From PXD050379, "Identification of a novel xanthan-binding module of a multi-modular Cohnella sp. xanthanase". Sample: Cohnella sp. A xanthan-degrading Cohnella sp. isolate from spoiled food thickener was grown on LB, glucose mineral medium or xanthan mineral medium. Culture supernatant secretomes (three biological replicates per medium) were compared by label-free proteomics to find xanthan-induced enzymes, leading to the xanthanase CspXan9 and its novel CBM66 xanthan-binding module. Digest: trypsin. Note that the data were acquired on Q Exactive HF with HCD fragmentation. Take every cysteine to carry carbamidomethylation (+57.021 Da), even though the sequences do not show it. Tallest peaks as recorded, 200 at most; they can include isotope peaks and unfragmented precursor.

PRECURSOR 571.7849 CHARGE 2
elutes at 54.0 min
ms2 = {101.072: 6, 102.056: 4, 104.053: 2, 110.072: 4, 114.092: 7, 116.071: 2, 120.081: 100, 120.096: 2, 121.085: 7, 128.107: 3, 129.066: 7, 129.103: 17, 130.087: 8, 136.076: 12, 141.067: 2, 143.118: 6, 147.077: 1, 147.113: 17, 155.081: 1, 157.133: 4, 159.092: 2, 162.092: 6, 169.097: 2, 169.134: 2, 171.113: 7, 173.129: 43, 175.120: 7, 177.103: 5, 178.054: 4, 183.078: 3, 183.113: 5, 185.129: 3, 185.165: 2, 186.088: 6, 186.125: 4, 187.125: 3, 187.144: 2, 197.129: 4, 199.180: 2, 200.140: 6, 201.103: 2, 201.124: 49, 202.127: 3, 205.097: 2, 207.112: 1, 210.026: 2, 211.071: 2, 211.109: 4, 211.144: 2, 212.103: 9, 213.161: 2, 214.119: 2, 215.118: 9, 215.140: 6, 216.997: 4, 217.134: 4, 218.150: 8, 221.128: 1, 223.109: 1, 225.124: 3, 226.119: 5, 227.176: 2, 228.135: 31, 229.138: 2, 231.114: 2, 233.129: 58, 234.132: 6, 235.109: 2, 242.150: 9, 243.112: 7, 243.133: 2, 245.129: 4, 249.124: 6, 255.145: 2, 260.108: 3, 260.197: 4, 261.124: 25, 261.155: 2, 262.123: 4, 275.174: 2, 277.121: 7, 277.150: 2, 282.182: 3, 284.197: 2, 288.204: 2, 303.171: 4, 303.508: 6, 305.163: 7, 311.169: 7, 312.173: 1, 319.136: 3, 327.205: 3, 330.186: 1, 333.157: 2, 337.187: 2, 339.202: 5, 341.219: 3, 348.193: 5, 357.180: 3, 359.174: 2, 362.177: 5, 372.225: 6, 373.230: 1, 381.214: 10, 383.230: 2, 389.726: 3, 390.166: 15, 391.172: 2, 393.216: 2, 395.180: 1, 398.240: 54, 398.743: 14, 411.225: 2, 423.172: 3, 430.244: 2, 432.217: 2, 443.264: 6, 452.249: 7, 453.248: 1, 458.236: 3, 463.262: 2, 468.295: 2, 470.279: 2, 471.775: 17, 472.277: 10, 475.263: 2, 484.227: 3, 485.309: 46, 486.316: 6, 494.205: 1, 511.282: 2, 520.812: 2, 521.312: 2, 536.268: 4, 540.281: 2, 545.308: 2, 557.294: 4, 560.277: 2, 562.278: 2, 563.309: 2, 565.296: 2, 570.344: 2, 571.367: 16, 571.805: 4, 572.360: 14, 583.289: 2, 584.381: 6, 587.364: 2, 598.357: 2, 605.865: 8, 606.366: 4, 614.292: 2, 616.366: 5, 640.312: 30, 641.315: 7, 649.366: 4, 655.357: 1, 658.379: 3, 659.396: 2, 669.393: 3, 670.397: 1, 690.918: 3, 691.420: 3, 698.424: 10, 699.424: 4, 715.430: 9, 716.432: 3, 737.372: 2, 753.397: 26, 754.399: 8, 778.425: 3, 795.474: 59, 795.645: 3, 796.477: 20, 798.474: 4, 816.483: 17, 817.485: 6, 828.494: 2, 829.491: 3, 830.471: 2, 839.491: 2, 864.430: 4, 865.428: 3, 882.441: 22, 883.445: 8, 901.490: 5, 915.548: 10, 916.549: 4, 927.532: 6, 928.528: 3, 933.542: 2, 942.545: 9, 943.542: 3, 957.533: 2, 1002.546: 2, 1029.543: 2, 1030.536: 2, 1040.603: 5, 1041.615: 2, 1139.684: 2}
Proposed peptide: (ac)-AFEIGMAYAK
Probability: 0.80
Also possible: nothing close
Neutral mass: 1141.555 Da
Interpreted peaks:
| m/z | ion |
|---|---|
| 102.06 | imm(E) |
| 104.05 | imm(M) |
| 120.08 | imm(F) |
| 121.09 | imm(F)+i |
| 129.10 | y1-H2O |
| 130.09 | y1-NH3 |
| 136.08 | imm(Y) |
| 147.11 | y1 |
| 200.14 | y2-H2O |
| 201.12 | y2-NH3 |
| 202.13 | y2-NH3+i |
| 218.15 | y2 |
| 233.13 | a2 |
| 234.13 | a2+i |
| 243.11 | b2-H2O |
| 260.11 | internal GMA |
| 261.12 | b2 |
| 381.21 | y3 |
| 390.17 | b3 |
| 391.17 | b3+i |
| 423.17 | internal GMAY |
| 452.25 | y4 |
| 453.25 | y4+i |
| 560.28 | b5 |
| 583.29 | y5 |
| 640.31 | y6 |
| 641.32 | y6+i |
| 753.40 | y7 |
| 754.40 | y7+i |
| 864.43 | y8-H2O |
| 865.43 | y8-H2O+i |
| 882.44 | y8 |
| 883.45 | y8+i |